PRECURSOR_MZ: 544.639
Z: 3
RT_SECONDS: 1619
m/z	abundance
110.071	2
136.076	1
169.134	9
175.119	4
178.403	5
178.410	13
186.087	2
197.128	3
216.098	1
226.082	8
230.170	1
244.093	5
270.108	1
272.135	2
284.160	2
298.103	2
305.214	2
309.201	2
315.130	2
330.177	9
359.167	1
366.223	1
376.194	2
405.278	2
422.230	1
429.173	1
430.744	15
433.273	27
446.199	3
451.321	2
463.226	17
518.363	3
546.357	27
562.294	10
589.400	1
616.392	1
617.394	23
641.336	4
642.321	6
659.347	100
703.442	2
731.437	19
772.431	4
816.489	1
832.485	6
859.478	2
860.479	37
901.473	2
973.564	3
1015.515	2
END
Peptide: [+304.2071]-QIANEIPVSSNR
Estimated confidence: 0.99
Chemical formula: C63[13C]7H119N19[15N]2O23
Theoretical neutral mass: 1630.8963 Da
Matched intensity: 87%
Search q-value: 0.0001
Protein match: 5'-3' exoribonuclease 1 (XRN1, Q8IZH2)
Protein's organism: Homo sapiens
Stretches of unproven order: S10-N11
Peaks accounted for:
  175.119 y1
  376.194 y3
  463.226 y4
  562.294 y5
  659.347 y6
  330.177 y6²⁺
  772.431 y7
  901.473 y8
  1015.515 y9
  433.273 b1
  546.357 b2
  617.394 b3
  731.437 b4
  860.479 b5
  973.564 b6
  272.135 y2-NH3
  359.167 y3-NH3
  446.199 y4-NH3
  641.336 y6-H2O
  642.321 y6-NH3
  405.278 a1
  518.363 a2
  589.400 a3
  703.442 a4
  832.485 a5
  169.134 int. PV-CO
  186.087 int. AN
  197.128 int. PV
  216.098 int. NE-CO
  226.082 int. NE-H2O
  244.093 int. NE
  284.160 int. PVS
  315.130 int. ANE
  305.214 tag ion

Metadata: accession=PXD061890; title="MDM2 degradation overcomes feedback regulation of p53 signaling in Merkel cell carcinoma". organism=Homo sapiens. Digestion protease: trypsin. The measurements used Orbitrap Fusion Lumos as the mass spectrometer and HCD for fragmentation.